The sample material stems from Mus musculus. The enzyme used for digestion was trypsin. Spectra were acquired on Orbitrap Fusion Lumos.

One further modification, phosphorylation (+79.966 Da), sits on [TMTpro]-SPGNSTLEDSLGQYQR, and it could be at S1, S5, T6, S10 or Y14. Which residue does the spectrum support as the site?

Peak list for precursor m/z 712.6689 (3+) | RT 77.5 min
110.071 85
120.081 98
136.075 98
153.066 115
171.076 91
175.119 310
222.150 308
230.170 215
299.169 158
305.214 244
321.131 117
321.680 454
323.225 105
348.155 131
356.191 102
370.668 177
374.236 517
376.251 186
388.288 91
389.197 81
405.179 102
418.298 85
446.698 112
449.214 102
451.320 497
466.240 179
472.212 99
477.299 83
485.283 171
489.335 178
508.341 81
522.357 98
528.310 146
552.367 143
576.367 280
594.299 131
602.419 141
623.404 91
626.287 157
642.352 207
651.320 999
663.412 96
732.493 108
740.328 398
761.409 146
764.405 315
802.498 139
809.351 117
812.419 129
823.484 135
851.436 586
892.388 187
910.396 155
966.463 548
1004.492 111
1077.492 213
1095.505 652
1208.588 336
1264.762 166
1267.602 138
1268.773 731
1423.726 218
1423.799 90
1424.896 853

The peptide is [TMTpro]-S[Phospho]PGNSTLEDSLGQYQR; the site is S1. The signal assigned to b1+ at 472.212, b3+ at 626.287 and b4+ at 740.328 is compatible with S1 and not with S5. What is seen for b1+ at 472.212, b3+ at 626.287 and b4+ at 740.328 fits S1 and does not fit T6. Ion evidence (y7+ at 851.436, y8+ at 966.463 and y9+ at 1095.505) fits S1, not S10.

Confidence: 99%
Annotation: 136.075 = immonium Y; 175.119 = y1+; 299.169 = int. LGQ; 305.214 = intact tag; 449.214 = y3-NH3+; 466.240 = y3+; 472.212 = b1+; 528.310 = b3-H3PO4+; 594.299 = y4+; 626.287 = b3+; 642.352 = b4-H3PO4+; 651.320 = y5+; 740.328 = b4+; 764.405 = y6+; 809.351 = b5-H2O+; 851.436 = y7+; 910.396 = b6-H2O+; 966.463 = y8+; 1077.492 = y9-H2O+; 1095.505 = y9+; 1208.588 = y10+